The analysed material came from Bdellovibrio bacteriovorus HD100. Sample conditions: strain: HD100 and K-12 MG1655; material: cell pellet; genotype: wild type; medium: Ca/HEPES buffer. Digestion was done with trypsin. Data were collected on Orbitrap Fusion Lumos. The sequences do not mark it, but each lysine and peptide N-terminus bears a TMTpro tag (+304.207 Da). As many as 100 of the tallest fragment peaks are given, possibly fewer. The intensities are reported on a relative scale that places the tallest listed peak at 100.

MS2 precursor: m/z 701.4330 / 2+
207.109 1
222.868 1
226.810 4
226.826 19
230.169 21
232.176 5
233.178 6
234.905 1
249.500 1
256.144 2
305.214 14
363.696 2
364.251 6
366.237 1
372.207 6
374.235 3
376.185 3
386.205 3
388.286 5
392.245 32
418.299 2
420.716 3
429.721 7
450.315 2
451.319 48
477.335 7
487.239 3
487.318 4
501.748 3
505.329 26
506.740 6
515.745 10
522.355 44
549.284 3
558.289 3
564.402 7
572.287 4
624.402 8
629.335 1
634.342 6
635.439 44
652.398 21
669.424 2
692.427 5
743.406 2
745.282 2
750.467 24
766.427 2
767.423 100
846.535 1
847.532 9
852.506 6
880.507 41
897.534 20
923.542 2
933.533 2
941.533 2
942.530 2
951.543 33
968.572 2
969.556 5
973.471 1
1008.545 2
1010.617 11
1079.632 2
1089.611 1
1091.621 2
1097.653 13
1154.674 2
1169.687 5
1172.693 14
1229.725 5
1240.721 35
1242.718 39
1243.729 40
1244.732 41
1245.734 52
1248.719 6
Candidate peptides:
* SLFDIAK (prob. 0.50)
* SIFDLAK (prob. 0.50)
Annotation (top candidate):
767.42 → b4+
451.32 → y1+
635.44 → y3+
522.36 → y2+
880.51 → b5+
951.54 → b6+
392.25 → b1+
505.33 → b2+
750.47 → y4+
652.40 → b3+
897.53 → y5+
305.21 → tag ion
1010.62 → y6+
624.40 → a3+
477.34 → a2+
364.25 → a1+
692.43 → prec-H2O++
487.32 → b2-H2O+
376.19 → int(LFD)
933.53 → b6-H2O+